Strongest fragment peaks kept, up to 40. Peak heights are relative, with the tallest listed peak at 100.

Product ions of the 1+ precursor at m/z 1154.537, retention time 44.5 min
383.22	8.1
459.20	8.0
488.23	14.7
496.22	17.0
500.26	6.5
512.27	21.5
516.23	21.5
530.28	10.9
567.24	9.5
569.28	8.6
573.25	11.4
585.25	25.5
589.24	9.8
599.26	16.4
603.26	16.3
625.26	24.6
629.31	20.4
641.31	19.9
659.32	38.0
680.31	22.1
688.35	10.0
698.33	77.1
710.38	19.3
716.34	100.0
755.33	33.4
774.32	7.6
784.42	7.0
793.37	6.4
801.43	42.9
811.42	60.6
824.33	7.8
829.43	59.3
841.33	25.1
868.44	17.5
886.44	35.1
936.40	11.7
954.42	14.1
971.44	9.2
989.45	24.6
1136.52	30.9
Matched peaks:
y5+ 496.22
y6+ 625.26
y8+ 841.33
y9+ 954.42
b5+ 530.28
b6+ 659.32
b7+ 716.34
b8+ 829.43
b9+ 886.44
b10+ 989.45
y9-H2O+ 936.40
b5-H2O+ 512.27
b6-H2O+ 641.31
b7-H2O+ 698.33
b8-H2O+ 811.42
b9-H2O+ 868.44
b10-H2O+ 971.44
a7+ 688.35
a8+ 801.43
precursor-H2O+ 1136.52
int ISEE 459.20
Putative peptide: TVISEEGIGCF
How sure: near certain
Modified residues: none
Molecular formula: C50H79N11O18S
Theoretical neutral mass: 1153.5325 Da
Bond coverage: 8 of 10
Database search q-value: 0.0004
From protein: Putative phosphoserine phosphatase-like protein (PSPHP1, O15172)
Protein positions: 48-58
Species: Homo sapiens
Measured neutral mass: 1153.530 Da
Order not fixed by the main ion series: T1-V2, S4-E5

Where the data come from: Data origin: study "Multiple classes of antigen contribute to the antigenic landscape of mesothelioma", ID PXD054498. The origin of the sample is Homo sapiens. Recorded for this sample: material: pleural effusion cells; clinical group: epithelioid malignant pleural mesothelioma; extract: HLA class I peptides (W6/32 immunoprecipitation). Digestion enzyme: none used. Mass spectrometer: Bruker Daltonics timsTOF series.